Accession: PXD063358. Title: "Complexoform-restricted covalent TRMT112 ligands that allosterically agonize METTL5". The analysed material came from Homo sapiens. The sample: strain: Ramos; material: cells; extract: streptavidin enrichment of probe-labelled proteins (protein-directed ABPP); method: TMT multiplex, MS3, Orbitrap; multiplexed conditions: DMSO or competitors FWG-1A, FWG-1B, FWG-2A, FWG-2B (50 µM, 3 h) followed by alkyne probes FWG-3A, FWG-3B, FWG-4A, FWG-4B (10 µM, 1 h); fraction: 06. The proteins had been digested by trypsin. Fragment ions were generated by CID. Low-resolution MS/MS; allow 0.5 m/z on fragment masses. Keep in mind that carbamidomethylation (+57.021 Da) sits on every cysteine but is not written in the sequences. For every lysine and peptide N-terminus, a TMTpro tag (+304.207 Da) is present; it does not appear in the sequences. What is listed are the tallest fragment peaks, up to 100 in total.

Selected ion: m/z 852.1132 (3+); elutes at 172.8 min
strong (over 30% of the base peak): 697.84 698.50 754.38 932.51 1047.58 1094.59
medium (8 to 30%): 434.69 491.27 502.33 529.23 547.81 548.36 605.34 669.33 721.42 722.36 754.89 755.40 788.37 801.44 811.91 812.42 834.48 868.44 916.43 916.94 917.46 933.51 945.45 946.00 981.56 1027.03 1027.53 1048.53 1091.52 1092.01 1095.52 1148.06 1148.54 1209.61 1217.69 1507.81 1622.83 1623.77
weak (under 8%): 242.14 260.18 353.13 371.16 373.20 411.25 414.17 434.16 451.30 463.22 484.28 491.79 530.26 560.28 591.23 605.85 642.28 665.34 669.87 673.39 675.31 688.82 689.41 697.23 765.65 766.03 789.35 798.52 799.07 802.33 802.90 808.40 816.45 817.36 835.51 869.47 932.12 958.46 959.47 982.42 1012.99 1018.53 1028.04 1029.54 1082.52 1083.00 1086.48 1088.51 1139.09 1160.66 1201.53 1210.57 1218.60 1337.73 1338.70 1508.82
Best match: ESSLM[Oxidation]LLDQGLDPLGYEIQL
Posterior probability: 0.99
Other candidates: none
Bond coverage: 15 of 19
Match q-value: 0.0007
Protein match: Nuclear pore complex protein Nup107 (NUP107, P57740)
Protein positions: 906-925
Fragment annotation:
b10^2 697.84
y8 932.51
y9 1047.58
b11^2 754.38
b7 1094.59
b16^2 1027.03
b7^2 547.81
y8 isotope 933.51
b12 1622.83
b6^2 491.27
b5 868.44
b18^2 1148.54
y9 isotope 1048.53
y6 722.36
b14^2 916.94
b6 981.56
b12^2 811.91
b15^2 945.45
b4 721.42
b7 isotope 1095.52
b17^2 1092.01
y11 1217.69
b5^2 434.69
b11 1507.81
y4 502.33
b8 1209.61
b9^2 669.33
b12 isotope 1623.77
b8^2 605.34
y10 1160.66
b9 1337.73
y11 isotope 1218.60
y2 260.18
b11 isotope 1508.82
y5 665.34
b12-H2O^2 802.90
b10-H2O^2 688.82
b18-H2O^2 1139.09
y9-H2O 1029.54
b9 isotope 1338.70
y3 373.20
b8 isotope 1210.57
b17-H2O^2 1082.52
b1 434.16
b5 isotope 869.47
b6 isotope 982.42
y2-H2O 242.14
y4-H2O 484.28